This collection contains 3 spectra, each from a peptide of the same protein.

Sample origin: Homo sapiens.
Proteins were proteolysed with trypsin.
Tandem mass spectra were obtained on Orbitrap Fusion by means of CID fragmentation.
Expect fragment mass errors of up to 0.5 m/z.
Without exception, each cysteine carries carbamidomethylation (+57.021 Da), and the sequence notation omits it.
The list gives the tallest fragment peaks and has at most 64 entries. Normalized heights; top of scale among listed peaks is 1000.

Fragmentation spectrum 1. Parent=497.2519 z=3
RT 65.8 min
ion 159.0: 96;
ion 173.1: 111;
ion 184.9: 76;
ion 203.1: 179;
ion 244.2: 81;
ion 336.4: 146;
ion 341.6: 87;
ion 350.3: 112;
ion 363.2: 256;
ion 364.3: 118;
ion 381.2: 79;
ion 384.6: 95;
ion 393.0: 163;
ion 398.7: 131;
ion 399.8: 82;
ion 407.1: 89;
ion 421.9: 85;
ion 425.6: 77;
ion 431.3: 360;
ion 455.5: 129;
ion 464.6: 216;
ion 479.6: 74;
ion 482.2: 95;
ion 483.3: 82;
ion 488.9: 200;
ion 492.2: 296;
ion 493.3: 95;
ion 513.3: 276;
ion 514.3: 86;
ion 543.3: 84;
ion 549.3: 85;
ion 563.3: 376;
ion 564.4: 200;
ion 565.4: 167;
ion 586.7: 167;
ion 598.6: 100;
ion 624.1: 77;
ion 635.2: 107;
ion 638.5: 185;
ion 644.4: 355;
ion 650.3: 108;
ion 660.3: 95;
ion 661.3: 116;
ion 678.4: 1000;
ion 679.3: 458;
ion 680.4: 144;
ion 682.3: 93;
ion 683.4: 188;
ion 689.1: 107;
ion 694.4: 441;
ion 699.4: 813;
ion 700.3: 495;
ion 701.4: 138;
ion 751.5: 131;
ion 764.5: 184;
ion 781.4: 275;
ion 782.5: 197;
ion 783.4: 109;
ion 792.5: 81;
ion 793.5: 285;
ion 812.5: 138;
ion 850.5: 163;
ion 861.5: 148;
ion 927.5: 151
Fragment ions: 363.2 [y3 +TSR], 492.2 [y4 +E], 563.3 [y5 +A], 678.4 [y6 +D], 513.3 [b4], 699.4 [b5 +W], 350.3 [b5(2+)], 812.5 [b6 +L], 927.5 [b7 +D], 464.6 [b7(2+)], 381.2 [b3-17], 682.3 [b5-17], 159.0 [immonium W], 493.3 [y4 13C], 514.3 [b4 13C], 679.3 [y6 13C]
Best candidate: QRLDWLDAETSR - firm

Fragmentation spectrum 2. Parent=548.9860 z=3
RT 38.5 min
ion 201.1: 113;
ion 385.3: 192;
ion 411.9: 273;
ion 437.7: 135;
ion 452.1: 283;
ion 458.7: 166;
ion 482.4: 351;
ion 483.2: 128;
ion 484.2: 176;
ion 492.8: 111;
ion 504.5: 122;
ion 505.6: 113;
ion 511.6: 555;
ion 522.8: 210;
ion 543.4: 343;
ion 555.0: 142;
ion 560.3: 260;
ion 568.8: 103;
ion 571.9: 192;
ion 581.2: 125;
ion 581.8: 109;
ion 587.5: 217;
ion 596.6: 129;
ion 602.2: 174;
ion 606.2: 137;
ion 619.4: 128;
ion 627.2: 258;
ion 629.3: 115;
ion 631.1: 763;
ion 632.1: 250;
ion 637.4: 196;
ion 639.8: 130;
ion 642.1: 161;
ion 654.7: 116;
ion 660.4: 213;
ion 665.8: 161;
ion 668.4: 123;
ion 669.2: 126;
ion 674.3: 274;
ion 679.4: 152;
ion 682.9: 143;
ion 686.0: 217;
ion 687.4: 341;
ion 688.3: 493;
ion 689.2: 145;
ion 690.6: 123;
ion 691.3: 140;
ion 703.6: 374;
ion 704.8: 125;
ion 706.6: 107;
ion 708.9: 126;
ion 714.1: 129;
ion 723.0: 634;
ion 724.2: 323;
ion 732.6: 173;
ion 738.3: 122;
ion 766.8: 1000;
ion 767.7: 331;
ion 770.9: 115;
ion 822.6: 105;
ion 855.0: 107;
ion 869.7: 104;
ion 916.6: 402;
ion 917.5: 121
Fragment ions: 619.4 [y5], 706.6 [y6 +S], 916.6 [y8 +PL], 522.8 [y9(2+) +K], 587.5 [y10(2+) +E], 687.4 [y12(2+) +IS], 723.0 [y13(2+) +A], 482.4 [y13(3+)], 766.8 [y14(2+) +S], 511.6 [y14(3+)], 201.1 [b2 +IS], 679.4 [b13(2+)], 385.3 [y3 or b4], 458.7 [y8(2+) or y12(3+)], 631.1 [y11(2+) or b12(2+)], 543.4 [precursor-18(3+)], 917.5 [y8 13C]
Best candidate: ISAISEKPLSPHPIR - firm

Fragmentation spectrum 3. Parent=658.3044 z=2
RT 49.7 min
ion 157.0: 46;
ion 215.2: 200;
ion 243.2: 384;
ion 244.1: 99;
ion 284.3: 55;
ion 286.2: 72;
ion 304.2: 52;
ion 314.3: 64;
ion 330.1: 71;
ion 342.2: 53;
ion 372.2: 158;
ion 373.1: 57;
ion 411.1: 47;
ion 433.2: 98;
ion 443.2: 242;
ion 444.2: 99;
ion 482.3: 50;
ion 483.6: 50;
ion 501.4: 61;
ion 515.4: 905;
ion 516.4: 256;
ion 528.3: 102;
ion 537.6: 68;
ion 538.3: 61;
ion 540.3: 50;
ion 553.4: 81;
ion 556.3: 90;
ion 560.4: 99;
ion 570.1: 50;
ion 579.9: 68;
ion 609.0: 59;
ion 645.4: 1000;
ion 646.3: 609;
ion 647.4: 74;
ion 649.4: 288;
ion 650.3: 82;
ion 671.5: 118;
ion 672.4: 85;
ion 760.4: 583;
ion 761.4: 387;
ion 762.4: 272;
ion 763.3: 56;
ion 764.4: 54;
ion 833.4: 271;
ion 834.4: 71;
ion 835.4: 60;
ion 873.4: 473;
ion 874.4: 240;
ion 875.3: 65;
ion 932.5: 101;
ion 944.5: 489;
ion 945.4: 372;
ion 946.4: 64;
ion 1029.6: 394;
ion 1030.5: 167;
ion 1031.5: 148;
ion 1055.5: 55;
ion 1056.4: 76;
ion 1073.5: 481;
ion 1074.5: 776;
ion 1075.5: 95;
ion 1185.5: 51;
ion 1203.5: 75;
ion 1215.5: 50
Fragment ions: 304.2 [y2 +ER], 433.2 [y3 +E], 645.4 [y5 +PD], 760.4 [y6 +D], 873.4 [y7 +L], 944.5 [y8 +A], 1073.5 [y9 +E], 243.2 [b2 +LE], 372.2 [b3 +E], 443.2 [b4 +A], 556.3 [b5 +L], 671.5 [b6 +D], 286.2 [y2-18], 314.3 [y5-18(2+)], 1055.5 [y9-18], 1056.4 [y9-17], 1185.5 [y10-17], 538.3 [b5-18], 215.2 [a2], 528.3 [a5 or y9-18(2+)], 649.4 [precursor-18(2+)], 373.1 [b3 13C], 444.2 [b4 13C], 874.4 [y7 13C], 945.4 [y8 13C]
Best candidate: LEEALDPDEER - firm

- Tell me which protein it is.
  Protein moonraker (KIAA0753, Q2KHM9).

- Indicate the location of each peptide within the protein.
  LEEALDPDEER (242-252), QRLDWLDAETSR (639-650), ISAISEKPLSPHPIR (817-831).

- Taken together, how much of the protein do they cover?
  4% coverage, from 38 of 967 residues.